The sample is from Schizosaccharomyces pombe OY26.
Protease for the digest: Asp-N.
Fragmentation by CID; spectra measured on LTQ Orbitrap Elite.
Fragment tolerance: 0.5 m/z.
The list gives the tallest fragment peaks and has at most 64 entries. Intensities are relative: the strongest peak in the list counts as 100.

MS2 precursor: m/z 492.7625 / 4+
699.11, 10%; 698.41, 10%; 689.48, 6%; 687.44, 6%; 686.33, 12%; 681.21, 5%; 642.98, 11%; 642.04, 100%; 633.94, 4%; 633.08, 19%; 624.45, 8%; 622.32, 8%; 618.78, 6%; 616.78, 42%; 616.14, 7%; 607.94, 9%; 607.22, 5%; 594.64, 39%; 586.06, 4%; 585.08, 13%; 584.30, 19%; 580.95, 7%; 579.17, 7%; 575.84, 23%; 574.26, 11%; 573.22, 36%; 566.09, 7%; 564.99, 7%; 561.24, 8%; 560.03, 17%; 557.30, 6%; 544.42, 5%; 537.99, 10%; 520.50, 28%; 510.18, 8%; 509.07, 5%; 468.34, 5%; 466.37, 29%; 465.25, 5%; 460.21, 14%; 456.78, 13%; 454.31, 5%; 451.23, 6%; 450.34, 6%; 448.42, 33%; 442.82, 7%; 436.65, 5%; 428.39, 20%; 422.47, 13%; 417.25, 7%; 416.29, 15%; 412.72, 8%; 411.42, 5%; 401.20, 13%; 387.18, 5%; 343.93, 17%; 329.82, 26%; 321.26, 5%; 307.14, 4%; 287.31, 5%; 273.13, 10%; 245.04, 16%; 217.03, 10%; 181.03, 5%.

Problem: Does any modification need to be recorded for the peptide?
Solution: None.

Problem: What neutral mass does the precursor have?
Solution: 1967.021 Da = 4 × (m/z − 1.00728).

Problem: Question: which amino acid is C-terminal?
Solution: K, lysine.

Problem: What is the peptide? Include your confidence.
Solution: {"DRGPFIDQSQSLNIHLK": "99%"}

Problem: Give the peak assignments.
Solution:
624.45,y5
412.72,y7++
520.50,y9++
584.30,y10++
642.04,y11++
428.39,y11+++
698.41,y12++
686.33,b6
343.93,b6++
401.20,b7++
465.25,b8++
616.78,b11++
573.22,b5 or b10++
687.44,b6 isotope

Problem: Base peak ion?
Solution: The peak at m/z 642.04 belongs to y11++, i.e. the last 11 residues (DQSQSLNIHLK), charge 2+.

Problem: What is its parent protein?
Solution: Ribonucleoside-diphosphate reductase large chain (cdc22, P36602), residues 696 to 712.